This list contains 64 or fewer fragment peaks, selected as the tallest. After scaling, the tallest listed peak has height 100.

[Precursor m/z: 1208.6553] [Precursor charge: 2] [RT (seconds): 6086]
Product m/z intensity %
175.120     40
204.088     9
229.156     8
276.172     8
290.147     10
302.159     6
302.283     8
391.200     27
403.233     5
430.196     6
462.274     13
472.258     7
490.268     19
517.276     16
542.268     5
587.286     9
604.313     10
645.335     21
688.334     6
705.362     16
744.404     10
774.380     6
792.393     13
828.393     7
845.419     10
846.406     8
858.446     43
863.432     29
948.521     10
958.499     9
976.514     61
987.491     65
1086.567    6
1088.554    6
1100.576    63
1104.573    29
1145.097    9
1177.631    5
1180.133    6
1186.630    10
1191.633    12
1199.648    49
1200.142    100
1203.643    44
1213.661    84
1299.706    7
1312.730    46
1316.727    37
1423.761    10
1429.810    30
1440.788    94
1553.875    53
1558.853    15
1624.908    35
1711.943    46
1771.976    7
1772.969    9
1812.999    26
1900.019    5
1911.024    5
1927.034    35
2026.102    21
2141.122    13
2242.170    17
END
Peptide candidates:
1. KFDVNTSAIQVLIENVQNLDR (prob. 99%)
PTMs: none | Molecular formula: C105H174N30O35 | Mass error: +8.4 ppm | Explained intensity: 93% | Bonds covered: 19 of 20
Fragment ions: 175.120 [y1+ +R]; 290.147 [y2+ +D]; 403.233 [y3+ +L]; 517.276 [y4+ +N]; 645.335 [y5+ +Q]; 744.404 [y6+ +V]; 858.446 [y7+ +N]; 987.491 [y8+ +E]; 1100.576 [y9+ +I]; 1213.661 [y10+ +L]; 1312.730 [y11+ +V]; 1440.788 [y12+ +Q]; 1553.875 [y13+ +I]; 1624.908 [y14+ +A]; 1711.943 [y15+ +S]; 1812.999 [y16+ +T]; 1927.034 [y17+ +N]; 2026.102 [y18+ +V]; 2141.122 [y19+ +D]; 276.172 [b2+ +KF]; 391.200 [b3+ +D]; 490.268 [b4+ +V]; 604.313 [b5+ +N]; 705.362 [b6+ +T]; 792.393 [b7+ +S]; 863.432 [b8+ +A]; 976.514 [b9+ +I]; 1104.573 [b10+ +Q]; 1203.643 [b11+ +V]; 1316.727 [b12+ +L]; 1429.810 [b13+ +I]; 1558.853 [b14+ +E]; 1771.976 [b16+ +NV]; 1900.019 [b17+ +Q]; 2242.170 [b20+ +NLD]; 1423.761 [y12-NH3+]; 472.258 [b4-H2O+]; 587.286 [b5-NH3+]; 688.334 [b6-NH3+]; 774.380 [b7-H2O+]; 845.419 [b8-H2O+]; 846.406 [b8-NH3+]; 958.499 [b9-H2O+]; 1086.567 [b10-H2O+]; 1299.706 [b12-NH3+]; 462.274 [a4+]; 948.521 [a9+]; 1199.648 [prec-H2O++]; 1200.142 [prec-NH3++]; 430.196 [internal DVNT]; 1772.969 [b16+ isotope]

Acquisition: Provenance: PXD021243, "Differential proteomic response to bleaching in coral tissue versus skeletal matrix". The sample: organism: Montipora capitata; material: skeletal matrix; treatment: non-bleached. Cleaved with trypsin. Instrument = Q Exactive; fragmentation = HCD.